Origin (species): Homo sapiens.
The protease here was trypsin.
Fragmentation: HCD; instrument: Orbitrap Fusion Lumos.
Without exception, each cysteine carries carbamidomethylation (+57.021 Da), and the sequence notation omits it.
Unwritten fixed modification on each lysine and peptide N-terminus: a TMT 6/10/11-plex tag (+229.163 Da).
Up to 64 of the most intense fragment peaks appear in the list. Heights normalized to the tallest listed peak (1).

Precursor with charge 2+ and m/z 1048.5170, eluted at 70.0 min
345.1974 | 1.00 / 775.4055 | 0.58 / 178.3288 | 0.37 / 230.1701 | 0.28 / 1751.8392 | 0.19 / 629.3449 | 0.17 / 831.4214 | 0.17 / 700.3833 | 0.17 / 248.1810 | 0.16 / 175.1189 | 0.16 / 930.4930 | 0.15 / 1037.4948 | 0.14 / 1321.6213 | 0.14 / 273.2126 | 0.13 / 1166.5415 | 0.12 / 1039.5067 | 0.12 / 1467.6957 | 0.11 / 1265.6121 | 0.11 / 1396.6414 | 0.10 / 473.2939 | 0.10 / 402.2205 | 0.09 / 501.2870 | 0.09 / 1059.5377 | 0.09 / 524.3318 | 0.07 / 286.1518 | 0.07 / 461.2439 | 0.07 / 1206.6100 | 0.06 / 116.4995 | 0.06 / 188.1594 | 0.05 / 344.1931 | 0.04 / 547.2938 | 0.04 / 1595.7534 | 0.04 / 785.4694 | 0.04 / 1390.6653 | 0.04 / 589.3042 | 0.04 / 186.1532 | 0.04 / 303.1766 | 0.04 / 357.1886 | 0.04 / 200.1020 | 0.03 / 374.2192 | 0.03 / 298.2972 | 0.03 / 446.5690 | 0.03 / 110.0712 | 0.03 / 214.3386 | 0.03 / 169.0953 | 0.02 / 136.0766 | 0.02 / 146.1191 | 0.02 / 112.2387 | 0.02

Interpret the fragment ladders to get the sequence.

The neutral mass calculated from the precursor m/z 1048.5170 and charge 2+ is 2095.019 Da.

Stepping through the y ions from the C-terminus, beginning from water plus a proton (19.018):
y1 175.1189: +156.1011 = R
y2 303.1766: +128.0577 = Q
y3 374.2192: +71.0426 = A
y4 461.2439: +87.0247 = S
y5 589.3042: +128.0603 = Q
y7 775.4055: +186.1013 = a mass that would fit S + V
y9 1037.4948: +262.0893 = a mass that would fit D + F, or M + M
y10 1166.5415: +129.0467 = E
y11 1265.6121: +99.0706 = V
y12 1396.6414: +131.0293 = M
y13 1467.6957: +71.0543 = A
y14 1595.7534: +128.0577 = Q
y? 1751.8392: +156.0858 = a mass that would fit R, or G + V
Final y -> MH+: 344.19 = perhaps D, after taking off the terminal +229.16

b ions: N-terminus first, starting mass one proton (1.007):
b1 345.1974: +344.1901 = perhaps D, after taking off the terminal +229.16
b2 402.2205: +57.0231 = G
b3 501.2870: +99.0665 = V
b4 629.3449: +128.0579 = Q
b5 700.3833: +71.0384 = A
b6 831.4214: +131.0381 = M
b7 930.4930: +99.0716 = V
b8 1059.5377: +129.0447 = E
b9 1206.6100: +147.0723 = F
b10 1321.6213: +115.0113 = D

What the steps support is (344.1901 Da)GVQAMVEFD(186.1013 Da)QSAQR; they leave the rest open.

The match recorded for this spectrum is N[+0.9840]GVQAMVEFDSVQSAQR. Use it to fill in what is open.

[+229.1629]-N[+0.9840] accounts for the 344.1901 gap (calc. 344.190).
SV accounts for the 186.1013 gap (calc. 186.100).
Total: 2095.021 Da calculated, 2095.019 Da from the precursor.

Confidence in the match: very high
Annotation:
y1	175.1189
QA internal	200.1020
cleaved tag	230.1701
y2-NH3	286.1518
y2	303.1766
b1	345.1974
y3-NH3	357.1886
y3	374.2192
b2	402.2205
y4	461.2439
a3	473.2939
b3	501.2870
y5	589.3042
b4	629.3449
b5	700.3833
y7	775.4055
b6	831.4214
b7	930.4930
y9	1037.4948
prec-H2O++	1039.5067
b8	1059.5377
y10	1166.5415
b9	1206.6100
y11	1265.6121
b10	1321.6213
b11-H2O	1390.6653
y12	1396.6414
y13	1467.6957
y14	1595.7534
y16	1751.8392